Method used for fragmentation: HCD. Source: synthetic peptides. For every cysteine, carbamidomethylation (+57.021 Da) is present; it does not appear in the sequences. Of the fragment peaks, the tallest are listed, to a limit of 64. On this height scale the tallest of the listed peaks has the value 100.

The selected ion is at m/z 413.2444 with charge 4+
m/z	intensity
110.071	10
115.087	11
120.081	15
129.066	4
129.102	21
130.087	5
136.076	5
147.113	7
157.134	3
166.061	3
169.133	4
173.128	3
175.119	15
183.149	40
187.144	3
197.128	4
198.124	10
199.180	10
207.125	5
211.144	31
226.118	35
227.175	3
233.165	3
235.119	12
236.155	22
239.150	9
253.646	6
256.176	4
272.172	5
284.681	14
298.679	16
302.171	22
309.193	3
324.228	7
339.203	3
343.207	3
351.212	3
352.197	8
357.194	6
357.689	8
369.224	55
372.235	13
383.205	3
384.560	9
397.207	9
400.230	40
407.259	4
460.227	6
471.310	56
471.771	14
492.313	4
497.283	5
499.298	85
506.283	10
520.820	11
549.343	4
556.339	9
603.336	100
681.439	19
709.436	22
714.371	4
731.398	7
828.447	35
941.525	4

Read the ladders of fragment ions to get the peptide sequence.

The 4+ precursor at m/z 413.2444 corresponds to a neutral mass of 1648.948 Da.

Reading from the C-terminal end, the y series starts at water plus a proton (19.018):
y1 175.119: +156.101 = R
y2 272.172: +97.053 = P
y3 369.224: +97.052 = P
y4 506.283: +137.059 = H
y5 603.336: +97.053 = P
y6 731.398: +128.062 = Q
y7 828.447: +97.049 = P
y8 941.525: +113.078 = L/I
End of the y ladder to MH+: 708.43 = an open gap

The b series is read from the N-terminus and starts from a proton (1.007):
b2 256.176: +255.169 = a gap that fits R + V (order open)
b3 343.207: +87.031 = S
b4 400.230: +57.023 = G
b5 499.298: +99.068 = V
b7 709.436: +210.138 = a gap that fits L/I + P (order open)

So far the sequence reads [gap 255.169]SGV[gap 210.138]LPQPHPPR, with masses in place of the unread parts. Any L could be I.

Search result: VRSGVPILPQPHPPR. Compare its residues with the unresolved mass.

VR weighs 255.170, for the gap of 255.169.
PI weighs 210.137, for the gap of 210.138.
Whole peptide: calculated 1648.953 Da, measured 1648.948.

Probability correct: 0.99
Fragment annotation: H immonium 110.071, b2-NH3++ 120.081, internal-VP-CO 169.133, y1+ 175.119, internal-PI-CO 183.149, internal-VP 197.128, internal-PQ-CO 198.124, internal-IL-CO 199.180, internal-PH-CO 207.125, internal-PI 211.144, internal-PQ 226.118, internal-IL 227.175, internal-PH 235.119, b2-NH3+ 239.150, y4++ 253.646, b2+ 256.176, y2+ 272.172, b6++ 298.679, y5++ 302.171, internal-PIL 324.228, internal-LPQ 339.203, b3+ 343.207, y3-H2O+ 351.212, y3-NH3+ 352.197, y6-NH3++ 357.689, y3+ 369.224, a4+ 372.235, b4-NH3+ 383.205, y10+++ 384.560, b4+ 400.230, internal-PQPH 460.227, b5+ 499.298, y4+ 506.283, internal-PILPQ 549.343, y5+ 603.336, a7+ 681.439, b7+ 709.436, y6-NH3+ 714.371, y6+ 731.398, y7+ 828.447, y8+ 941.525